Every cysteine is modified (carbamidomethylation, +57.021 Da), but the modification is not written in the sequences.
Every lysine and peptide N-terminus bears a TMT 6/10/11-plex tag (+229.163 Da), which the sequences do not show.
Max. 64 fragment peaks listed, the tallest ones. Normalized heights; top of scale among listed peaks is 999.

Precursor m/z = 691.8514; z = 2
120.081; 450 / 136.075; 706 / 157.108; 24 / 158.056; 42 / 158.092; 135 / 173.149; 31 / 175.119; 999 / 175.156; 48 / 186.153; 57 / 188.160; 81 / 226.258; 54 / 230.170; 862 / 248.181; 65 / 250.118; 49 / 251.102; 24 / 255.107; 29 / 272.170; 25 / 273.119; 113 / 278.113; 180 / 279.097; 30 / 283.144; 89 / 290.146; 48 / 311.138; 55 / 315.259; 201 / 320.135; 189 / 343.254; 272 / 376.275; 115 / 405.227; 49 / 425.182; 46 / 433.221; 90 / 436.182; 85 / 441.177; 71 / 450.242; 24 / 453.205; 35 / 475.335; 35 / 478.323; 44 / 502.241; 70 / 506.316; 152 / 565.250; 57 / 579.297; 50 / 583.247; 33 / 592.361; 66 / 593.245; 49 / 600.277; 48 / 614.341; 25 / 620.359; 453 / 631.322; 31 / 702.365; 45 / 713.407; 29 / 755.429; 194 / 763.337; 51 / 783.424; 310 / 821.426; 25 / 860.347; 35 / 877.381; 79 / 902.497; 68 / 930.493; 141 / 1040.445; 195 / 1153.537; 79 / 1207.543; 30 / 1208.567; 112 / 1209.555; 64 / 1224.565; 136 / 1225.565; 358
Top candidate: LYNYFYDR
Conf.: 99%
Modifications: only the fixed ones
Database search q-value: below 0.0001
Protein match: Aurora kinase B (AURKB, Q96GD4)
Location: 140-147
Species: Homo sapiens
Precursor neutral mass: 1381.688 Da
Residues the ladder does not order: none
Peak annotations: 175.119 [y1]; 230.170 [cleaved tag]; 136.075 [Y immonium]; 620.359 [b3]; 120.081 [F immonium]; 783.424 [b4]; 343.254 [b1]; 315.259 [a1]; 1040.445 [y7]; 755.429 [a4]; 278.113 [int(YN)]; 506.316 [b2]; 930.493 [b5]; 158.092 [y1-NH3]; 273.119 [y2-NH3]; 1208.567 [b7]; 283.144 [int(YF-CO)]; 436.182 [y3-NH3]; 877.381 [y6]; 441.177 [int(YNY)]; 902.497 [a5]; 592.361 [a3]; 311.138 [int(YF)]; 763.337 [y5]; 250.118 [int(YN-CO)]; 290.146 [y2]; 600.277 [y4]; 425.182 [int(NYF)]; 478.323 [a2]; 453.205 [y3]; 860.347 [y6-NH3]; 583.247 [y4-NH3]; 279.097 [int(YD)]; 251.102 [int(YD-CO)]; 157.108 [y1-H2O]

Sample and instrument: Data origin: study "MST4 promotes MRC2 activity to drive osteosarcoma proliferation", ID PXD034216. Sample source (organism): Homo sapiens. Experimental condition: strain: SaOS-2; material: osteosarcoma cells; tmt mix: MST4 overexpression and empty vector control, three replicates each. The digestion used trypsin. Acquisition details: instrument Orbitrap Fusion, fragmentation HCD.